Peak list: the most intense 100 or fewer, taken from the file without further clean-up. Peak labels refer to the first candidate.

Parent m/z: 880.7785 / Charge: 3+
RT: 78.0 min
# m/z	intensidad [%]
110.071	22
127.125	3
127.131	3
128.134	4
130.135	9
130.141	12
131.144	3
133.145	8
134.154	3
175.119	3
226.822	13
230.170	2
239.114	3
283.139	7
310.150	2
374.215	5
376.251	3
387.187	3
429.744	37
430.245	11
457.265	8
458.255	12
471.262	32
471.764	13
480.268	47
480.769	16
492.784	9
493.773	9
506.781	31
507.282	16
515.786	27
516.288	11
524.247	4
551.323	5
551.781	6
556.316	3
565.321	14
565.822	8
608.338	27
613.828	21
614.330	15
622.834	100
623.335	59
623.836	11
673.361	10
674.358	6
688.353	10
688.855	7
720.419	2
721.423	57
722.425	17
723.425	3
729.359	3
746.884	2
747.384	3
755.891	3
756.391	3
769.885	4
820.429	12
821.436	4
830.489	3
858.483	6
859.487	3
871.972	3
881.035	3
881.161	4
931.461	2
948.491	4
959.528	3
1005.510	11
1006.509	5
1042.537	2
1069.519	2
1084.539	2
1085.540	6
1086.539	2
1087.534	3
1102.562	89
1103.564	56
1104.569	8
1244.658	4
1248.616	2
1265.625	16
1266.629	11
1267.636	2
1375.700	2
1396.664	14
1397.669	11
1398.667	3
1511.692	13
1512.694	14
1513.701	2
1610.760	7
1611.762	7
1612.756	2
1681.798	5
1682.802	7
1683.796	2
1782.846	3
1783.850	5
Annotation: 110.071 is immonium H, 127.125 is tag reporter, 127.131 is tag reporter, 128.134 is tag reporter, 130.135 is tag reporter, 130.141 is tag reporter, 131.144 is tag reporter, 133.145 is tag reporter, 134.154 is tag reporter, 175.119 is y(1), 239.114 is int(HT), 283.139 is int(PGQ), 310.150 is int(HTA), 374.215 is y(4), 376.251 is b(1), 387.187 is int(TAVD), 429.744 is b(5)²⁺, 430.245 is b(5)²⁺ isotope, 471.262 is b(6)-H2O²⁺, 471.764 is b(6)-H2O²⁺ isotope, 480.268 is b(6)²⁺, 480.769 is b(6)²⁺ isotope, 506.781 is b(7)-H2O²⁺, 507.282 is b(7)-H2O²⁺ isotope, 515.786 is b(7)²⁺, 516.288 is b(7)²⁺ isotope, 551.781 is y(11)²⁺, 556.316 is b(8)-H2O²⁺, 565.321 is b(8)²⁺, 565.822 is b(8)²⁺ isotope, 608.338 is b(3), 613.828 is b(9)-H2O²⁺, 614.330 is b(9)-H2O²⁺ isotope, 622.834 is b(9)²⁺, 623.335 is b(9)²⁺ isotope, 623.836 is b(9)²⁺ 2nd isotope, 673.361 is y(7), 674.358 is y(7) isotope, 688.353 is b(10)²⁺, 688.855 is b(10)²⁺ isotope, 721.423 is b(4), 722.425 is b(4) isotope, 723.425 is b(4) 2nd isotope, 769.885 is b(11)²⁺, 820.429 is y(8), 821.436 is y(8) isotope, 830.489 is a(5), 858.483 is b(5), 859.487 is b(5) isotope, 931.461 is y(9)-NH3, 948.491 is y(9), 959.528 is b(6), 1005.510 is y(10), 1006.509 is y(10) isotope, 1085.540 is y(11)-NH3, 1086.539 is y(11)-NH3 isotope, 1102.562 is y(11), 1103.564 is y(11) isotope, 1104.569 is y(11) 2nd isotope, 1244.658 is b(9), 1265.625 is y(12), 1266.629 is y(12) isotope, 1267.636 is y(12) 2nd isotope, 1375.700 is b(10), 1396.664 is y(13), 1397.669 is y(13) isotope, 1398.667 is y(13) 2nd isotope, 1511.692 is y(14), 1512.694 is y(14) isotope, 1513.701 is y(14) 2nd isotope, 1610.760 is y(15), 1611.762 is y(15) isotope, 1612.756 is y(15) 2nd isotope, 1681.798 is y(16), 1682.802 is y(16) isotope, 1683.796 is y(16) 2nd isotope, 1782.846 is y(17), 1783.850 is y(17) isotope
Best candidate: (tmtpro)-ATMLHTAVDMYPGQFGEIGAAR (very high)
PTMs: a TMTpro tag on the N-terminus
Chemical formula: C110[13C]7H183N29[15N]2O34S2
Calculated monoisotopic mass: 2639.3161 Da
Bonds covered: 16 of 21
Protein: Subtilisin-like serine protease (Bd2321, Q6MKR4)

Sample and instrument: The sample was sourced from Bdellovibrio bacteriovorus HD100. enzyme=trypsin. Acquired on Orbitrap Fusion Lumos.